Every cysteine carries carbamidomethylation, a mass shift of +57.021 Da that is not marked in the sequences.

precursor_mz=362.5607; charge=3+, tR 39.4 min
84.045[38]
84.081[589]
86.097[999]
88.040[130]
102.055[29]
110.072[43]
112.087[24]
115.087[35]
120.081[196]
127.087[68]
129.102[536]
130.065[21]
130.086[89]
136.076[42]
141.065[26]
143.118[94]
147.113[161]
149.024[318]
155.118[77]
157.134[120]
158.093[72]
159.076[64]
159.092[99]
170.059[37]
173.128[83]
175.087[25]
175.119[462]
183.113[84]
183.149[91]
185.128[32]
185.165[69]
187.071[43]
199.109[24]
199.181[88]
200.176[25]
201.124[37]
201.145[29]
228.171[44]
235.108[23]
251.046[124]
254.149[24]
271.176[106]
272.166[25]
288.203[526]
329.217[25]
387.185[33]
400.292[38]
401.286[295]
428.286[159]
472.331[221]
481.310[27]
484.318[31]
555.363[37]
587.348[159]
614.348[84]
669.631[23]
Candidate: KVTVADAIIR, 99%
Mods: none
Formula: C48H88N14O14
Calculated mass: 1084.6604 Da
Matched intensity: 64%
Bond coverage: 8 of 9
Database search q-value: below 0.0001
From protein: Interferon-related developmental regulator 1 (DPMN_120427, A0A9D4JQ51)
Protein's organism: Dreissena polymorpha
Measured neutral mass: 1084.660 Da
Residues whose order the peaks leave open: K1-V2
Peak identities:
- 84.081: immonium K-NH3
- 86.097: immonium L/I
- 88.040: immonium D
- 112.087: immonium R-NH3
- 157.134: int. AI-CO
- 158.093: y1-NH3
- 159.076: int. AD-CO
- 173.128: int. VT-CO
- 175.119: y1
- 183.113: int. VT-H2O
- 185.128: int. AI
- 187.071: int. AD
- 200.176: a2
- 201.124: int. VT
- 201.145: y3^2+
- 228.171: b2
- 271.176: y2-NH3
- 288.203: y2
- 329.217: b3
- 387.185: int. TVAD
- 400.292: a4
- 401.286: y3
- 428.286: b4
- 472.331: y4
- 481.310: b5-H2O
- 587.348: y5
- 614.348: b6

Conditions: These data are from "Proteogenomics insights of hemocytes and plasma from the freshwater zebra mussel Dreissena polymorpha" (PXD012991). Sample from Dreissena polymorpha. Peptides were produced with trypsin as the protease. What were the spectra measured on? Q Exactive.